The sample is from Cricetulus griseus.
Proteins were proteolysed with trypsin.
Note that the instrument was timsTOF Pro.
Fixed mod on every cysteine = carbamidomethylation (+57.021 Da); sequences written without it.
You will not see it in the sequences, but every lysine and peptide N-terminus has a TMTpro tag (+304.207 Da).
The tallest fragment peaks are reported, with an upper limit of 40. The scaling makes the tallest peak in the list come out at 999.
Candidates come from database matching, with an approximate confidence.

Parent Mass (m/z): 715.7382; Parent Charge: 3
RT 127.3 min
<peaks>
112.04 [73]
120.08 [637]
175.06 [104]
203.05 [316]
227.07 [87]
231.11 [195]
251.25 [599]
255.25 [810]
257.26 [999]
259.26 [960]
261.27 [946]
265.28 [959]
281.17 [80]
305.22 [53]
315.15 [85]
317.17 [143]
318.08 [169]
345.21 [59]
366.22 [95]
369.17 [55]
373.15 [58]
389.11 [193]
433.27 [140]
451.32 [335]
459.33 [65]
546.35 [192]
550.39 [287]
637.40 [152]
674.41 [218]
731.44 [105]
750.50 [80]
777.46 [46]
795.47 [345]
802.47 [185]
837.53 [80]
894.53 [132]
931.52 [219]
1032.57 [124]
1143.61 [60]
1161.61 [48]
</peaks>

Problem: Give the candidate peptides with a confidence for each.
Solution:
1) QIQGAETEFSSLVK (prob. 0.99)

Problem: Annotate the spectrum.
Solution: 120.08 = imm(F), 433.27 = b1, 451.32 = y1, 546.35 = b2, 550.39 = y2, 674.41 = b3, 731.44 = b4, 750.50 = y4, 802.47 = b5, 837.53 = y5, 931.52 = b6, 1032.57 = b7, 1143.61 = b8-H2O, 1161.61 = b8

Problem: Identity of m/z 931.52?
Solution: Assignment for m/z 931.52: b6, i.e. the first 6 residues (QIQGAE), charge 1+.

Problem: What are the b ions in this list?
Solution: b1, b2, b3, b4, b5, b6, b7 and b8.